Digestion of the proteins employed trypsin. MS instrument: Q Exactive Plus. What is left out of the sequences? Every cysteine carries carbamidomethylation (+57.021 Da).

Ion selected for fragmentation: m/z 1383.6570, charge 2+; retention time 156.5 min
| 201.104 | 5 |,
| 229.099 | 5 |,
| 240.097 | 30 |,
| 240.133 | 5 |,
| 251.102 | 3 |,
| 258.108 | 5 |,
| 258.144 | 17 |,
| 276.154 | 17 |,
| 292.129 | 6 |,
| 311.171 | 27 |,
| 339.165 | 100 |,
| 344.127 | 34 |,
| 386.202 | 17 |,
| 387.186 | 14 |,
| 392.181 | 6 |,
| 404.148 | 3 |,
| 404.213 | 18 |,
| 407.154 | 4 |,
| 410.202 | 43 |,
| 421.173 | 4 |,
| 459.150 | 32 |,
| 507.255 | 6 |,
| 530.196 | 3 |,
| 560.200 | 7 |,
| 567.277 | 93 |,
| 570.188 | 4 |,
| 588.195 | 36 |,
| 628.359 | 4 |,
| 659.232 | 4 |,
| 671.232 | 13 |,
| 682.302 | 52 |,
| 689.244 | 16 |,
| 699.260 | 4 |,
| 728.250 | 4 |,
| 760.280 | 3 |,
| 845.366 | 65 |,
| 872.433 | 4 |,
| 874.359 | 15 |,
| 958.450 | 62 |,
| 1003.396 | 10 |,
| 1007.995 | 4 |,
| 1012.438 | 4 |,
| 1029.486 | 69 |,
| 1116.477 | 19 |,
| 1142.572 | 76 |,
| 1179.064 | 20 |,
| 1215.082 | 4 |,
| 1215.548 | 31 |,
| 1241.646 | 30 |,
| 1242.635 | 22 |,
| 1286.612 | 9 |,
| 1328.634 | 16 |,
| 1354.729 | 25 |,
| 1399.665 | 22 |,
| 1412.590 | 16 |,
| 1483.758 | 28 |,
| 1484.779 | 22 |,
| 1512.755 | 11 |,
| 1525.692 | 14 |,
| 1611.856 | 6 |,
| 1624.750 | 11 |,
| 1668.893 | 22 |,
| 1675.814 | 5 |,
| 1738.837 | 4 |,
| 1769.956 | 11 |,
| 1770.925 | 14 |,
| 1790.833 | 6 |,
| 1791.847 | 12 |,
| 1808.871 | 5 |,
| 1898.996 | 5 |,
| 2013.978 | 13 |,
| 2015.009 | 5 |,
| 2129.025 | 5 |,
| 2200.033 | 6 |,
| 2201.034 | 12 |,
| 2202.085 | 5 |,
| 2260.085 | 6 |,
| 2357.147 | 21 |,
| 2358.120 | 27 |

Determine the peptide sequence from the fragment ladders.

Charge 2+ and m/z 1383.6570 put the neutral mass of the precursor at 2765.299 Da.

y series, reading in from the C-terminus, initial value water plus a proton (19.018):
y2 276.154: +257.136 = a gap that fits A + W, or E + K, or R + T (order open)
y3 404.213: +128.059 = Q
y4 567.277: +163.064 = Y
y5 682.302: +115.025 = D
y6 845.366: +163.064 = Y
y7 958.450: +113.084 = L/I
y8 1029.486: +71.036 = A
y9 1142.572: +113.086 = L/I
y10 1241.646: +99.074 = V
y11 1354.729: +113.083 = L/I
y12 1483.758: +129.029 = E
y13 1611.856: +128.098 = K
y14 1668.893: +57.037 = G
y ion 2129.025: +460.132 = residues not identified by this step
y ion 2260.085: +131.060 = M
Remaining mass between the last y ion and MH+: 506.22 = residues not identified by this step

b series read N-terminus first; origin at a proton (1.007):
b ion 240.097: +239.090 = residues not identified by this step
b ion 339.165: +99.068 = V
b ion 410.202: +71.037 = A
b ion 507.255: +97.053 = P
b ion 1412.590: +905.335 = residues not identified by this step
b ion 1525.692: +113.102 = L/I
b ion 1624.750: +99.058 = V
b ion 1808.871: +184.121 = a gap that fits A + L/I (order open)
b ion 2200.033: +391.162 = residues not identified by this step

So far the sequence reads <239.090>VAPM<460.132>GKELVLALYDYQ<257.136>, with masses in place of the unread parts. I and L are not distinguished.

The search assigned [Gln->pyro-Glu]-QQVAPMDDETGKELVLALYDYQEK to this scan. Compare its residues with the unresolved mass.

239.090: [Gln->pyro-Glu]-QQ, 239.091 by calculation
460.132: DDET, 460.144 by calculation
257.136: EK, 257.138 by calculation
The whole peptide comes to 2765.311 Da, against 2765.299 measured.

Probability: 99%
Ion assignments: b3 (339.165); y4 (567.277); y9 (1142.572); y8 (1029.486); y6 (845.366); y7 (958.450); y5 (682.302); b4 (410.202); internal-PMDDE (588.195); internal-PMD (344.127); internal-PMDD (459.150); b2 (240.097); y10 (1241.646); y12 (1483.758); a3 (311.171); y11 (1354.729); y14 (1668.893); y20++ (1179.064); y3 (404.213); y2 (276.154); y3-H2O (386.202); y2-H2O (258.144); b13 (1412.590); internal-PMDDET (689.244); y3-NH3 (387.186); b14 (1525.692); y17 (2013.978); b20 isotope (2201.034); b17-NH3 (1791.847); b15 (1624.750); y19 (2260.085); internal-YQ (292.129); b20 (2200.033); y13 (1611.856); internal-LYD (392.181); b5 (507.255); internal-QE (258.108); internal-PM-CO (201.104); y18 (2129.025); b17 (1808.871); internal-PM (229.099); internal-YQE (421.173); internal-DYQ (407.154)